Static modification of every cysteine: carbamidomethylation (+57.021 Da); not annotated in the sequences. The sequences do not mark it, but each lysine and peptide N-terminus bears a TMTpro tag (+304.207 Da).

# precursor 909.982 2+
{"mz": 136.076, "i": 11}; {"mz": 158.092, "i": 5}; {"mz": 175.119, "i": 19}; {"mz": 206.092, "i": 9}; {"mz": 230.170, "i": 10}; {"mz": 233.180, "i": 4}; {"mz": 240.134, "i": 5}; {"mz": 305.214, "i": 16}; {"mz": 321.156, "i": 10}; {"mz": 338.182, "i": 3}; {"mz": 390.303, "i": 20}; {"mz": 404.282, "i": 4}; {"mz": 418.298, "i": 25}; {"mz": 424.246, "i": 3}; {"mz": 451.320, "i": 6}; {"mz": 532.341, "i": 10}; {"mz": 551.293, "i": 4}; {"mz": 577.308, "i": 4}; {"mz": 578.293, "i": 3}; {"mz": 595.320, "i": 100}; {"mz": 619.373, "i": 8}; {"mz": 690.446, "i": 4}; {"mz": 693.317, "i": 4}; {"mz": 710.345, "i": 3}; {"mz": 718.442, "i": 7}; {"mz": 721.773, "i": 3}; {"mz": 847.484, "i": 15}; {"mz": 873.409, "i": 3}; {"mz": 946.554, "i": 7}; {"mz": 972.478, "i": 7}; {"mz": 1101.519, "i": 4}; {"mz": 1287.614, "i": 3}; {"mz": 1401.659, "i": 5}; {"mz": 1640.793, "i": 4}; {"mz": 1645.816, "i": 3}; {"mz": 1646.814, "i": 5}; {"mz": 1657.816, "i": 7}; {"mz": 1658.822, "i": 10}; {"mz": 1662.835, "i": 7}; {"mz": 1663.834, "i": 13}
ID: INSVEVYDGTVYR
Chance of being right: 99%
Modifications: only the fixed ones; Chemical formula: C75[13C]7H128N18[15N]2O26; Intensity explained: 75%; Observed mass: 1817.949 Da; Stretches of unproven order: G9-V11
Assigned peaks:
136.08,imm. Y
158.09,y1-NH3
175.12,y1
305.21,intact tag
321.16,y2-NH3
338.18,y2
390.30,a1
418.30,b1
532.34,b2
577.31,y5-H2O
578.29,y5-NH3
595.32,y5
619.37,b3
690.45,a4
693.32,y6-NH3
710.35,y6
718.44,b4
847.48,b5
873.41,y7
946.55,b6
972.48,y8
1101.52,y9
1287.61,y11
1401.66,y12

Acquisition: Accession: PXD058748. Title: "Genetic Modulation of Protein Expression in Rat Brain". Sample species: Rattus norvegicus. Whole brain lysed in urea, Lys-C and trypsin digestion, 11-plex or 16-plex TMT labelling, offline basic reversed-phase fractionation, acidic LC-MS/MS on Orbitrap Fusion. Sample conditions: material: whole brain. The peptides result from digestion with trypsin. Instrument used: Orbitrap Fusion. Fragmentation used: HCD.